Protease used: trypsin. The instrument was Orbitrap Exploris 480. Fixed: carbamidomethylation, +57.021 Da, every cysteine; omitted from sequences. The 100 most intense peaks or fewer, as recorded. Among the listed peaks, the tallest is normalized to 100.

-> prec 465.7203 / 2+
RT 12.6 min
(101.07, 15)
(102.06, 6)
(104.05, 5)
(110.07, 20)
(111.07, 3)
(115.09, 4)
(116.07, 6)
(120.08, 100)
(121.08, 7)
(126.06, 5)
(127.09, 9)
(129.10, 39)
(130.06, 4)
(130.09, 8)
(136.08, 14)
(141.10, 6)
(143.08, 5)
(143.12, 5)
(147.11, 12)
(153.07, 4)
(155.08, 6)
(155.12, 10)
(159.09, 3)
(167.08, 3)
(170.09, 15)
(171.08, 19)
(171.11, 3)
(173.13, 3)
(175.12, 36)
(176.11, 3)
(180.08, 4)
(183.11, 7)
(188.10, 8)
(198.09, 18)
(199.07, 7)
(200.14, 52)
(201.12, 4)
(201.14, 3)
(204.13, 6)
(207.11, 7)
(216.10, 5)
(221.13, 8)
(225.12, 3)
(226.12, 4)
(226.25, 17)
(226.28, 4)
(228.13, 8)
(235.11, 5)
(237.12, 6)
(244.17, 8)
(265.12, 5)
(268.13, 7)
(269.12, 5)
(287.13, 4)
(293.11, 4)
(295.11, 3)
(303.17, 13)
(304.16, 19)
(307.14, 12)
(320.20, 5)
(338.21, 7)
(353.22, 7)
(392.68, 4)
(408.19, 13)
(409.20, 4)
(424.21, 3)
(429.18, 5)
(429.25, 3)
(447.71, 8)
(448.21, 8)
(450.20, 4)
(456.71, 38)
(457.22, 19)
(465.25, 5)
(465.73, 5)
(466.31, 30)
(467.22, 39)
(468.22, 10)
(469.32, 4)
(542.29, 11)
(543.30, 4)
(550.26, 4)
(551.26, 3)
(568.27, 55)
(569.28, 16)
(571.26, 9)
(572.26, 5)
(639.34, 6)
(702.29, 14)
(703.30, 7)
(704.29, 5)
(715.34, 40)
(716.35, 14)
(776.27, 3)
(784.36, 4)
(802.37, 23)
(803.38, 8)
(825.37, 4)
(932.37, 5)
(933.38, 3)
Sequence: QSFTYER - 98%
Calculated monoisotopic mass: 929.4243 Da | Bond coverage: 5 of 6 | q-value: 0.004
Peak labels:
ion	m/z
a1	101.07
E immonium	102.06
F immonium	120.08
F immonium isotope	121.08
Y immonium	136.08
y1	175.12
a2	188.10
b2-H2O	198.09
b2-NH3	199.07
int(SF-CO)	207.11
b2	216.10
int(SF)	235.11
int(TY-CO)	237.12
int(TY)	265.12
y2-NH3	287.13
int(YE)	293.11
y2	304.16
y6-H2O(2+)	392.68
y3-NH3	450.20
prec-H2O(2+)	456.71
prec-H2O(2+) isotope	457.22
y4-H2O	550.26
y4-H2O isotope	551.26
y4	568.27
y4 isotope	569.28
y5	715.34
y5 isotope	716.35
y6-H2O	784.36
y6	802.37
y6 isotope	803.38